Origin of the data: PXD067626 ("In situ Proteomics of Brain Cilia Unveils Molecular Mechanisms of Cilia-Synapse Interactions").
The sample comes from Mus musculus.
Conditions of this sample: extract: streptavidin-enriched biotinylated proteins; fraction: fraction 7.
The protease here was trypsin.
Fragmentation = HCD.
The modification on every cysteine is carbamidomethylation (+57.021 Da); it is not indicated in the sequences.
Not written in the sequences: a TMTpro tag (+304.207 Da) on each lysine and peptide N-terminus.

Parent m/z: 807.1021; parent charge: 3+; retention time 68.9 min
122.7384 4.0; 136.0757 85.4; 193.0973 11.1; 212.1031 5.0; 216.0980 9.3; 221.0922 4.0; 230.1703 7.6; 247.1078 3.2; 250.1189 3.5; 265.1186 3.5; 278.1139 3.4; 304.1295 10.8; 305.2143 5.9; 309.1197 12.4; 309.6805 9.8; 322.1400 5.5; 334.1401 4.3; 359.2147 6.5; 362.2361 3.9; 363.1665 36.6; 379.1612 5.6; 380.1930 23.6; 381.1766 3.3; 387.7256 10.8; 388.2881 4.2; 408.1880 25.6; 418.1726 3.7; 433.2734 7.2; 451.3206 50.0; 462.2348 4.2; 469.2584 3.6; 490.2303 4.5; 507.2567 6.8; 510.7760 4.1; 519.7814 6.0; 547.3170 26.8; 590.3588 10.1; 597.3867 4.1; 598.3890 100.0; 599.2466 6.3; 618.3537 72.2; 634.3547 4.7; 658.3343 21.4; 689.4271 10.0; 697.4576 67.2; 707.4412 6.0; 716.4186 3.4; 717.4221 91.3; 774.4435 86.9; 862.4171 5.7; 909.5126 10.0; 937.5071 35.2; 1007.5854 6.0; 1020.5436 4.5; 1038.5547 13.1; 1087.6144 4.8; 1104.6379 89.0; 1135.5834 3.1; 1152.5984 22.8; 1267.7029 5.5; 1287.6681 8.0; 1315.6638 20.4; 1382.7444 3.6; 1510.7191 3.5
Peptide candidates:
1) GANAVGYTNYPD[Dehydrated]NVVFK (probable)
Mods: dehydration on D12
Chemical formula: C99[13C]14H169N23[15N]4O31
Precursor error: +0.7 ppm
Matched intensity: 83%
Backbone bonds with an ion: 14 of 16
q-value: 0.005
Measured neutral mass: 2418.284 Da
Matched peaks:
451.3206: y1
598.3890: y2
697.4576: y3
1007.5854: y6
1104.6379: y7
1267.7029: y8
634.3547: y8++
362.2361: b1
433.2734: b2
547.3170: b3
618.3537: b4
717.4221: b5
774.4435: b6
937.5071: b7
1038.5547: b8
1152.5984: b9
1315.6638: b10
1087.6144: y7-NH3
1020.5436: b8-H2O
590.3588: a4
689.4271: a5
909.5126: a7
1287.6681: a10
193.0973: int(GY-CO)
216.0980: int(TN)
221.0922: int(GY)
247.1078: int(YT-H2O)
250.1189: int(NY-CO)
265.1186: int(YT)
278.1139: int(NY)
304.1295: int(GYT-H2O)
309.1197: int(PD[Dehydrated]N)
322.1400: int(GYT)
379.1612: int(YTN)
408.1880: int(PD[Dehydrated]NV)
507.2567: int(PD[Dehydrated]NVV)
136.0757: Imm-Y
305.2143: cleaved tag